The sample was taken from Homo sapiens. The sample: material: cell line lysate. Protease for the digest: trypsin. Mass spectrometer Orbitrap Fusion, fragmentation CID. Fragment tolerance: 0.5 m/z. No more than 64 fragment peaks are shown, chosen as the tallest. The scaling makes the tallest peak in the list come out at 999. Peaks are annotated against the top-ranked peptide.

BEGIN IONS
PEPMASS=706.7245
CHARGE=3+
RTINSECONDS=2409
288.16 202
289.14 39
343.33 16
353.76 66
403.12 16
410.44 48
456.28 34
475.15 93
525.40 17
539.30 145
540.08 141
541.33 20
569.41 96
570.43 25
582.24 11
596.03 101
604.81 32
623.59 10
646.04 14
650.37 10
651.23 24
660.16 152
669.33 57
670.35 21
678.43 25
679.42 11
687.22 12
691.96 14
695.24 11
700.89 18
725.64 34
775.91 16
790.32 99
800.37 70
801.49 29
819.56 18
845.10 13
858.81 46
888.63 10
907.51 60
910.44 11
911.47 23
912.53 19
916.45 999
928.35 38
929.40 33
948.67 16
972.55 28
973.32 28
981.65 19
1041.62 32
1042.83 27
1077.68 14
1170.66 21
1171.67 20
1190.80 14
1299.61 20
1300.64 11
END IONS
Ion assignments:
* 288.16 = y2 +IR
* 669.33 = y5 +EHD
* 800.37 = y6 +M
* 928.35 = y7 +Q
* 1041.62 = y8 +L
* 1170.66 = y9 +E
* 1299.61 = y10 +E
* 456.28 = b2 +[TMT6plex]-LL
* 569.41 = b3 +L
* 353.76 = b4^2 +H
* 410.44 = b5^2 +L
* 475.15 = b6^2 +E
* 1077.68 = b7 +E
* 539.30 = b7^2
* 596.03 = b8^2 +L
* 660.16 = b9^2 +Q
* 725.64 = b10^2 +M
* 790.32 = b11^2 +E
* 916.45 = b13^2 +HD
* 972.55 = b14^2 +I
* 911.47 = y7-17
* 678.43 = a4
* 570.43 = b3+i
* 670.35 = y5+i
* 1300.64 = y10+i
Candidate sequences: {"[TMT6plex]-LLLHLEELQMEHDIR": "99%"}
Modifications: a TMT 6/10/11-plex tag on the N-terminus
Chemical formula: C91[13C]4H157N24[15N]O27S
Monoisotopic mass: 2117.1506 Da
Precursor error: +0.5 ppm
Share of listed intensity explained: 76%
Bonds covered: 12 of 14
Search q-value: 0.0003
From protein: Helicase MOV-10 (MOV10, Q9HCE1)
Organism: Homo sapiens
Measured neutral mass: 2117.152 Da
Order not fixed by the main ion series: L1-L2, H12-D13